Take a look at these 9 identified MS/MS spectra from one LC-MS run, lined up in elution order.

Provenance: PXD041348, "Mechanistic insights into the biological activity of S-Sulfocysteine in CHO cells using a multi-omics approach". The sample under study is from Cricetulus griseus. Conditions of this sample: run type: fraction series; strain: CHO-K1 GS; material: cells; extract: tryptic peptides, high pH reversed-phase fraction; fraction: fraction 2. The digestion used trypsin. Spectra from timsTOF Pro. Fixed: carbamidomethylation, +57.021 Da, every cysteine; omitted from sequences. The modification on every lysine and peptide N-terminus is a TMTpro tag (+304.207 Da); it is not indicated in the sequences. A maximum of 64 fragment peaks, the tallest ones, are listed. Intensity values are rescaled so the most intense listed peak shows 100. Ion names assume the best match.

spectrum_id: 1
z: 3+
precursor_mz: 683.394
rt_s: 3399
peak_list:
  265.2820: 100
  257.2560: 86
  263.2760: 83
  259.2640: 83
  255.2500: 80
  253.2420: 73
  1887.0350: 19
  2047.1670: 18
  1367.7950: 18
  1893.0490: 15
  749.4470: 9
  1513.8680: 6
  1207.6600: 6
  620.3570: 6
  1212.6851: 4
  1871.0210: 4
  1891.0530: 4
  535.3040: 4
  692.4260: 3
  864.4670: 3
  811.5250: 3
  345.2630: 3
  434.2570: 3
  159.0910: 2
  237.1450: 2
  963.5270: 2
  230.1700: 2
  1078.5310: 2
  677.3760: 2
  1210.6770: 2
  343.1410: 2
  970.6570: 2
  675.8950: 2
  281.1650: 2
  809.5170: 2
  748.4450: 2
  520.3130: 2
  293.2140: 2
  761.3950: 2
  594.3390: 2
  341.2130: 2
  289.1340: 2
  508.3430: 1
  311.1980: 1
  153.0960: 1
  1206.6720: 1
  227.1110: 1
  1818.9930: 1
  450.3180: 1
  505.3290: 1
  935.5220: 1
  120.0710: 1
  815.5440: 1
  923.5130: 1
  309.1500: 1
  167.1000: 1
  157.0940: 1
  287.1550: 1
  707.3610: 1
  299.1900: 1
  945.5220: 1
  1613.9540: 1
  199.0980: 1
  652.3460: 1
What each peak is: y3 +SKK 970.6570; y8 1513.8680; b1 +E 434.2570; b2 +T 535.3040; b4 +PE 761.3950; b7 +TTD 1078.5310; y8-H2O^2 748.4450
Peptide: ETPETTDSKK [fairly high]
Backbone bonds with an ion: 4 of 9

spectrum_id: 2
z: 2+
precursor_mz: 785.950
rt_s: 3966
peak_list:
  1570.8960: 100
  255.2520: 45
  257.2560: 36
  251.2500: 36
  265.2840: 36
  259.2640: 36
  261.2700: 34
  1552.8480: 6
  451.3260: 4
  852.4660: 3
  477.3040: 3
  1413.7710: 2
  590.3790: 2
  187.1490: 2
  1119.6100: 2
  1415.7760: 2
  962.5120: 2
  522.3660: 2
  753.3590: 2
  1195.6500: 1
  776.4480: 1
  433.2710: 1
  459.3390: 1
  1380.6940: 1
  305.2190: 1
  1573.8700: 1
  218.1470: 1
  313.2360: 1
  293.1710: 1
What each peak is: y1 +K 451.3260; y2 +A 522.3660; y5 +QDS 852.4660; y8 +TLE 1195.6500; b2 +AT 477.3040; b3 +L 590.3790; b6 +EQD 962.5120; p 1570.8960
Peptide: ATLEQDSAK [fairly high]
Backbone bonds with an ion: 7 of 8

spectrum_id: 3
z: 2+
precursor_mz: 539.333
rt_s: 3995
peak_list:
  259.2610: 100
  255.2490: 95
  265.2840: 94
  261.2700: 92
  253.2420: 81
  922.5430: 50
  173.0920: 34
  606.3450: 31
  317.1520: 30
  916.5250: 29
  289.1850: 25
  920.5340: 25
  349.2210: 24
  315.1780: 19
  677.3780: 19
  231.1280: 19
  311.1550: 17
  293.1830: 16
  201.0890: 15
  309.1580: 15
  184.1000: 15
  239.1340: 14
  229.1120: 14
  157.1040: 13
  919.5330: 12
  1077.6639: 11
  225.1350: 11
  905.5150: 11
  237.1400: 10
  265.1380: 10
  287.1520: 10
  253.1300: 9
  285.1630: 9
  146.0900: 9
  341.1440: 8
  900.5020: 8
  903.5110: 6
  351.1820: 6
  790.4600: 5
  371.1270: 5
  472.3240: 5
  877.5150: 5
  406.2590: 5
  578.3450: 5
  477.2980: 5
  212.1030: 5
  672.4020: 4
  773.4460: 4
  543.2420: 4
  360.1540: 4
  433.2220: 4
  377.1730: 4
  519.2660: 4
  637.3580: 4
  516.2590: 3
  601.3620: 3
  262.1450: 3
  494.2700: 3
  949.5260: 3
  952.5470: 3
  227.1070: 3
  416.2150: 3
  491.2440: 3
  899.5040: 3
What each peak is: y4 472.3240; y5 +E 601.3620; y6 +A 672.4020; b1 +T 406.2590; b2 +A 477.2980; b3 +E 606.3450; b4 +A 677.3780; b5 +I 790.4600; a3 578.3450
Peptide: TAEAIIR [fairly high]
Backbone bonds with an ion: 5 of 6

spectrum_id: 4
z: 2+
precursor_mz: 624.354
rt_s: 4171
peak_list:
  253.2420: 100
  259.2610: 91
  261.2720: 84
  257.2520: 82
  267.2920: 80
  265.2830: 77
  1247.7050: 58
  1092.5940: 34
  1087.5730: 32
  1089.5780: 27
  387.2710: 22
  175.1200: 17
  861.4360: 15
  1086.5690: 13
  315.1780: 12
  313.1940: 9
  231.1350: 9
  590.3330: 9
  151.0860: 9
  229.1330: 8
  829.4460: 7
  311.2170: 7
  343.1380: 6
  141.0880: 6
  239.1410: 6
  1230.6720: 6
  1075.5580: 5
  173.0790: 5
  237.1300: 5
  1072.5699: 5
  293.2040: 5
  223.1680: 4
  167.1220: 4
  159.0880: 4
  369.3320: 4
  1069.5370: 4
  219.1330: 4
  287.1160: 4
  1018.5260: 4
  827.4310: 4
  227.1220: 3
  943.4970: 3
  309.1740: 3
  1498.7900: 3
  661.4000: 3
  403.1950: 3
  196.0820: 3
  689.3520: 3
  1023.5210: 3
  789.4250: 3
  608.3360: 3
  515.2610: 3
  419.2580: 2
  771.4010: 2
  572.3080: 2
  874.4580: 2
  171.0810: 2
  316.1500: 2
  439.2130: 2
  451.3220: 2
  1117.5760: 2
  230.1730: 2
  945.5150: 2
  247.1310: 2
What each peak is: y1 +R 175.1200; y3 +VL 387.2710; y9 829.4460; b1 +N 419.2580; b4 +GGG 590.3330; b7 +VGD 861.4360; b4-H2O 572.3080; b8-NH3 943.4970; p 1247.7050
Peptide: NGGGVGDVLR [fairly high]
Backbone bonds with an ion: 4 of 9

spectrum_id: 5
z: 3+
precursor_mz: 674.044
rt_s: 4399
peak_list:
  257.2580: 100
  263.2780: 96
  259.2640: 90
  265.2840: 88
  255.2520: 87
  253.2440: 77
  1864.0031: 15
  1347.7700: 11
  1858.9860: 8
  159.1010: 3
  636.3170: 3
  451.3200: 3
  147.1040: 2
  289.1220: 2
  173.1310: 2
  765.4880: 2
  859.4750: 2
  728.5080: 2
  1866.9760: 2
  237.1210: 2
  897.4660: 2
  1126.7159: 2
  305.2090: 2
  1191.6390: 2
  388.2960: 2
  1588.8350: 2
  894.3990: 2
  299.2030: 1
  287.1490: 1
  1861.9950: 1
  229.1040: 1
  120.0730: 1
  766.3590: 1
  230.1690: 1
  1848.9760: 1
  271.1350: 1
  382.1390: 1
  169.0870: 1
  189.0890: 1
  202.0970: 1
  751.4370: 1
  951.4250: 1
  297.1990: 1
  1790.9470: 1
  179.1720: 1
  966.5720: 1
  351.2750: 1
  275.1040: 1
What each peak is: y1 +K 451.3200; y4 +GWK 1126.7159; b3 +SED 636.3170; b5 +EE 894.3990; b6 +G 951.4250
Peptide: SEDEEGWKK [fairly high]
Backbone bonds with an ion: 4 of 8
Protein: Gem-associated protein 2 (Gemin2, G3HGF8)

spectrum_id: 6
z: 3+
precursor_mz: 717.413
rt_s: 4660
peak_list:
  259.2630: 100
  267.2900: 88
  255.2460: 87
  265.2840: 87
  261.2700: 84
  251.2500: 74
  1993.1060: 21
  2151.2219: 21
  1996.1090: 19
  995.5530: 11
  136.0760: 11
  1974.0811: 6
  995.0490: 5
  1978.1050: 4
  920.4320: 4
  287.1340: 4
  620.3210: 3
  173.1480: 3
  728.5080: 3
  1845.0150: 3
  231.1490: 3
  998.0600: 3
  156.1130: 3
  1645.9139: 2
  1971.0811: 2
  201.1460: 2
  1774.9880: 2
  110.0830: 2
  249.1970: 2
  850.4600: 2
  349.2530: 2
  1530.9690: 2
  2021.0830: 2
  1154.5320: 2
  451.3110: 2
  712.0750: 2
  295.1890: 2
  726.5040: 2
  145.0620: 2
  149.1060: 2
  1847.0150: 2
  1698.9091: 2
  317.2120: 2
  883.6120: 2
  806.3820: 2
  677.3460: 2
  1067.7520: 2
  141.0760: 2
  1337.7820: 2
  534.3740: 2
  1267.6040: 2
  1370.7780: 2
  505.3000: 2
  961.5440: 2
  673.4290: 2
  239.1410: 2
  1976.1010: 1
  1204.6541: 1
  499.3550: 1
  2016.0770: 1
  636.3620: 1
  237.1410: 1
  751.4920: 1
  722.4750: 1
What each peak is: y1 +K 451.3110; y2 +K 883.6120; y4 +AI 1067.7520; y4^2 534.3740; y9 1645.9139; y10 +E 1774.9880; b2 +AE 505.3000; b3 +D 620.3210; b4 +G 677.3460; b5 +E 806.3820; b6 +N 920.4320; b8 +YA 1154.5320; b9 +I 1267.6040; b10^2 +K 850.4600; imm. Y 136.0760
Peptide: AEDGENYAIKK [fairly high]
Backbone bonds with an ion: 10 of 10

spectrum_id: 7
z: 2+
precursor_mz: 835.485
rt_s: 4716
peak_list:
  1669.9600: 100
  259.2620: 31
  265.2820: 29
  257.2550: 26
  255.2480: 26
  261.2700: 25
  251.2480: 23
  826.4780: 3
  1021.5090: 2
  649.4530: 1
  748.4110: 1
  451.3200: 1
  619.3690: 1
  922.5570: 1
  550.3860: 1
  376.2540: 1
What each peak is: y1 +K 451.3200; y2 +V 550.3860; y3 +V 649.4530; y6 +GTD 922.5570; b1 +A 376.2540; b4 +SGV 619.3690; b5 +E 748.4110; b8 +GTD 1021.5090; p-H2O^2 826.4780; p 1669.9600
Peptide: ASGVEGTDVVK [fairly high]
Backbone bonds with an ion: 6 of 10

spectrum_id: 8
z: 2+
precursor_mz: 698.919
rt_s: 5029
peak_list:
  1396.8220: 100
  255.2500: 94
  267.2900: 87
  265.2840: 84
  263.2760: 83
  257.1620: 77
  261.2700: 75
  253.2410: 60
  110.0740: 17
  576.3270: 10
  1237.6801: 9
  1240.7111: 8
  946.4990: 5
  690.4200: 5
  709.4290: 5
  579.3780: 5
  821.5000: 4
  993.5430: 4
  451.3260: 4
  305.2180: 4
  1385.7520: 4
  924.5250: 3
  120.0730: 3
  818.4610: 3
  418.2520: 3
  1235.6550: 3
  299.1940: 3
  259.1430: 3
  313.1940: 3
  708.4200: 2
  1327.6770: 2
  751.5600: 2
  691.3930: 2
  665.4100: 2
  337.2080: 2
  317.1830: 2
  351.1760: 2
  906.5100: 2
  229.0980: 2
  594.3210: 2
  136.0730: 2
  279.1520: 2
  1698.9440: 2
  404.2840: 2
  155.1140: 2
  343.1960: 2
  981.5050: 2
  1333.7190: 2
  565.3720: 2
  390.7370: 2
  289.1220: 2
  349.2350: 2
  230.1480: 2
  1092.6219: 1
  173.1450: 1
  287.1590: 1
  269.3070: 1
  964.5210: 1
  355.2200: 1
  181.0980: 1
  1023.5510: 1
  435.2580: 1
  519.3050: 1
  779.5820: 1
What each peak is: y1 +K 451.3260; y3 +GA 579.3780; y4 +E 708.4200; y5 +L 821.5000; y7 +GD 993.5430; b1 +V 404.2840; b3 +GD 576.3270; b5 +LE 818.4610; b7 +GA 946.4990; y4-H2O 690.4200; y4-NH3 691.3930; p 1396.8220
Peptide: VGDLEGAK [fairly high]
Backbone bonds with an ion: 5 of 7

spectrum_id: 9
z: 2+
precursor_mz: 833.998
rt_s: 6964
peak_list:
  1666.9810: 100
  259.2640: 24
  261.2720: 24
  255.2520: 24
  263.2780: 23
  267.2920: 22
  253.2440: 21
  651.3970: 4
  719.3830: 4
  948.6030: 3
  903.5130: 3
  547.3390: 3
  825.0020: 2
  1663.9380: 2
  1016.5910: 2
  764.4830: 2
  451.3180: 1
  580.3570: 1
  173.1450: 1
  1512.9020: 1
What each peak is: y1 +K 451.3180; y2 +E 580.3570; y3 +A 651.3970; y4 +L 764.4830; y6 +LA 948.6030; b2 +LE 547.3390; b4 +GD 719.3830; b6 +LA 903.5130; b7 +L 1016.5910; p 1666.9810
Peptide: LEGDLALAEK [fairly high]
Backbone bonds with an ion: 6 of 9
Protein: Protein AHNAK2 isoform X2 (Ahnak2, A0A9J7FZR3)